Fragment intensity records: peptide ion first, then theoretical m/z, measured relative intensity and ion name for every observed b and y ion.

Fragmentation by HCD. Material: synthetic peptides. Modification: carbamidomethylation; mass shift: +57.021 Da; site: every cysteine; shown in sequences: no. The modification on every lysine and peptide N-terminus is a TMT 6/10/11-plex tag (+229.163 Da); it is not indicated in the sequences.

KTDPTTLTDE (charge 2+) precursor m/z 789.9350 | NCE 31
148.060 4 y1
263.087 13 y2
364.135 13 y3
477.219 4 y4
501.305 31 b5²⁺
551.829 71 b6²⁺
578.267 4 y5
587.428 18 b1
608.371 84 b7²⁺
658.895 49 b8²⁺
716.408 100 b9²⁺
776.367 24 y7
803.503 71 b3
1001.603 4 b5
1102.651 4 b6
1215.735 4 b7

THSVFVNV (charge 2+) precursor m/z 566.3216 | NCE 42
118.086 4 y1
232.129 17 y2
327.692 56 b4²⁺
331.218 18 b1
401.226 17 b5²⁺
468.277 50 b2
555.309 100 b3
654.377 64 b4
801.446 27 b5
900.514 4 b6
1014.557 1 b7

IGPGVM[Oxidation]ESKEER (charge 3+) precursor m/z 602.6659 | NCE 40
175.119 99 y1
304.162 100 y2
343.254 80 b1
395.735 12 y4²⁺
400.276 63 b2
433.204 6 y3
439.251 34 y5²⁺
497.328 3 b3
503.772 14 y6²⁺
554.350 84 b4
653.418 44 b5
703.861 3 y10²⁺
732.372 6 y11²⁺
751.918 4 b10²⁺
790.462 4 y4
800.454 2 b6
816.439 5 b11²⁺
877.494 12 y5
929.496 2 b7
1006.537 9 y6
1016.528 1 b8

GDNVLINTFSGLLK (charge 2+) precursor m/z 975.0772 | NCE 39
287.192 8 b1
376.276 81 y1
402.219 64 b2
489.360 40 y2
516.262 67 b3
602.444 11 y3
615.330 94 b4
659.465 27 y4
728.414 100 b5
746.497 31 y5
841.498 48 b6
893.566 20 y6
955.541 27 b7
994.613 17 y7
1056.589 12 b8
1108.656 33 y8
1203.657 7 b9
1221.740 16 y9
1290.689 6 b10
1334.824 11 y10
1347.711 7 b11
1433.893 3 y11
1460.795 7 b12
1547.936 3 y12
1573.879 4 b13

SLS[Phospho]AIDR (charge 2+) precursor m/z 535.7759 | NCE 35
175.119 100 y1
317.202 8 b1
403.230 7 y3
430.286 4 b2
474.267 6 y4
597.285 3 b3
668.322 6 b4
896.433 4 b6

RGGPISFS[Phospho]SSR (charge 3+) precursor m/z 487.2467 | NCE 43
175.119 70 y1
193.639 23 b1²⁺
222.150 9 b2²⁺
250.661 100 b3²⁺
262.151 10 y2
299.187 60 b4²⁺
349.183 16 y3
355.729 23 b5²⁺
386.271 9 b1
399.245 38 b6²⁺
472.779 12 b7²⁺
500.314 16 b3
597.367 7 b4
710.451 5 b5
797.483 7 b6

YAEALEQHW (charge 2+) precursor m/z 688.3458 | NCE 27
342.156 37 y2
393.234 4 b1
464.271 3 b2
470.215 6 y3
586.301 52 b8²⁺
593.313 8 b3
599.257 4 y4
664.350 20 b4
712.341 1 y5
777.434 28 b5
783.378 2 y6
906.477 52 b6
912.421 1 y7
983.458 3 y8
1034.536 100 b7
1171.594 2 b8

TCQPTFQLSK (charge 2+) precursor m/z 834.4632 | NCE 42
331.218 69 b1
376.276 57 y1
463.308 64 y2
491.249 92 b2
576.392 45 y3
619.307 100 b3
704.450 26 y4
716.360 6 b4
817.408 26 b5
851.519 16 y5
952.567 7 y6
964.476 17 b6
1049.619 37 y7
1092.535 22 b7
1205.619 4 b8
1337.708 2 y9

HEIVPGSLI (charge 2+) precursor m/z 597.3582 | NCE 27
132.102 2 y1
245.186 10 y2
332.218 1 y3
354.716 6 b4²⁺
367.229 1 b1
403.242 2 b5²⁺
431.753 5 b6²⁺
475.269 15 b7²⁺
486.292 61 y5
496.272 3 b2
531.811 3 b8²⁺
585.361 3 y6
609.356 15 b3
708.424 100 b4
862.498 3 b6
949.530 11 b7
1062.615 3 b8

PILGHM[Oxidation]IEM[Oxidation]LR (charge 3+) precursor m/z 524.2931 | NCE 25
175.119 10 y1
288.203 3 y2
374.239 97 b5²⁺
412.704 14 y6²⁺
435.238 6 y3
440.307 8 b2
447.757 100 b6²⁺
481.233 22 y7²⁺
504.299 21 b7²⁺
509.744 11 y8²⁺
553.391 11 b3
564.281 29 y4
566.286 4 y9²⁺
568.820 7 b8²⁺
610.413 58 b4
642.338 9 b9²⁺
677.365 48 y5
698.880 4 b10²⁺
747.471 14 b5
824.400 32 y6

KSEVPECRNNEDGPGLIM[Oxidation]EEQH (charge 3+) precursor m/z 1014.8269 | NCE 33
156.077 48 y1
284.135 7 y2
402.255 4 b3²⁺
413.178 7 y3
451.789 5 b4²⁺
542.221 5 y4
564.837 3 b6²⁺
587.428 6 b1
689.256 8 y5
722.903 2 b8²⁺
779.924 3 b9²⁺
802.340 4 y6
803.503 8 b3
836.946 4 b10²⁺
902.571 9 b4
915.424 2 y7
957.907 3 y16²⁺
958.980 100 b12²⁺
972.445 2 y8
987.491 17 b13²⁺
1064.528 11 b15²⁺
1069.498 2 y9
1121.070 28 b16²⁺
1126.520 10 y10
1177.612 22 b17²⁺
1251.130 4 b18²⁺
1315.651 3 b19²⁺
1380.173 7 b20²⁺
1444.202 11 b21²⁺

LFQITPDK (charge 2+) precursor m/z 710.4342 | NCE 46
343.254 100 b1
376.276 93 y1
490.323 68 b2
491.303 14 y2
588.355 62 y3
618.381 92 b3
689.403 19 y4
731.465 16 b4
802.487 4 y5
832.513 5 b5
930.546 1 y6
1044.593 1 b7
1077.614 1 y7

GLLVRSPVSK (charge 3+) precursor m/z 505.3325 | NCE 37
287.192 9 b1
330.218 17 y4²⁺
373.734 3 y5²⁺
376.276 31 y1
384.768 76 b5²⁺
400.276 29 b2
428.284 24 b6²⁺
451.785 4 y6²⁺
463.308 100 y2
476.811 2 b7²⁺
501.319 8 y7²⁺
513.360 75 b3
526.345 7 b8²⁺
557.861 11 y8²⁺
562.376 31 y3
569.861 9 b9²⁺
612.428 34 b4
614.403 9 y9²⁺
659.429 80 y4
746.461 42 y5
768.529 2 b5
1051.682 1 b8